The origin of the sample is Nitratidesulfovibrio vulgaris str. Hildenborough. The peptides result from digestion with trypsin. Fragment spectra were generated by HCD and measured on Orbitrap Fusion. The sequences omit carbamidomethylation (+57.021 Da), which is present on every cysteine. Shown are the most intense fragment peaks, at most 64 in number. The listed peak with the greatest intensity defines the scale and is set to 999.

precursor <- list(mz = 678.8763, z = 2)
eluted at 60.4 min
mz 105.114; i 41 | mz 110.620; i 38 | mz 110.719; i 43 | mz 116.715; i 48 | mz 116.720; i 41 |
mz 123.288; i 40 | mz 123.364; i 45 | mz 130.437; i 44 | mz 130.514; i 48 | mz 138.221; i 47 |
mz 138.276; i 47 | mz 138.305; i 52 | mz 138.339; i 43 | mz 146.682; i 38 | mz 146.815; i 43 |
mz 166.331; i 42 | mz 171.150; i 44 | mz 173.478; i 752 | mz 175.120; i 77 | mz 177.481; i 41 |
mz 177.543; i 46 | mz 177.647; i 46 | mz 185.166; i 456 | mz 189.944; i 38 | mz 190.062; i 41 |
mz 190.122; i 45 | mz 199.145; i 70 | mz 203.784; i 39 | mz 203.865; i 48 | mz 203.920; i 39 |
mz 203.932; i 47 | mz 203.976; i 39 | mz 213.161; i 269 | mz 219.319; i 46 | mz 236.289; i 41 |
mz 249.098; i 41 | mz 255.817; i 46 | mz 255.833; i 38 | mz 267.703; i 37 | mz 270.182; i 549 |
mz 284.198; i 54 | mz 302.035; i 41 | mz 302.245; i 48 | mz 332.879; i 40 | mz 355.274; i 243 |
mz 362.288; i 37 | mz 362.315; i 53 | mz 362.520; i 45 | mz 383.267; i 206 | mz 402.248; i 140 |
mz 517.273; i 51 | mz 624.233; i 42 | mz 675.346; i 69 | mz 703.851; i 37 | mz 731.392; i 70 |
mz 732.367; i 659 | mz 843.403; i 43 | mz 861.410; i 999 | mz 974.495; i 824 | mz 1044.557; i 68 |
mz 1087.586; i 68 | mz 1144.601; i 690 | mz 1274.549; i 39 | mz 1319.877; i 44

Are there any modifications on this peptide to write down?
No reportable modification.

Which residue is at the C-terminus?
R, arginine.

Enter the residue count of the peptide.
13 residues in total.

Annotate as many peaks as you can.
{"y1": 175.120, "a2": 185.166, "b2": 213.161, "b3": 270.182, "int(GLI)": 284.198, "a4": 355.274, "b4": 383.267, "y3": 402.248, "y4": 517.273, "y6": 675.346, "y7": 732.367, "y8-H2O": 843.403, "y8": 861.410, "y9": 974.495, "y10": 1087.586, "y11": 1144.601}

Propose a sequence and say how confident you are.
IVGLIEGSADQVR
Match confidence: very high, 99%

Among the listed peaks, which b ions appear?
b2, b3 and b4.

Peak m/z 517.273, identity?
m/z 517.273 represents y4, namely the last 4 residues (DQVR), charge 1+.

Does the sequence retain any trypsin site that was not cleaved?
No, none.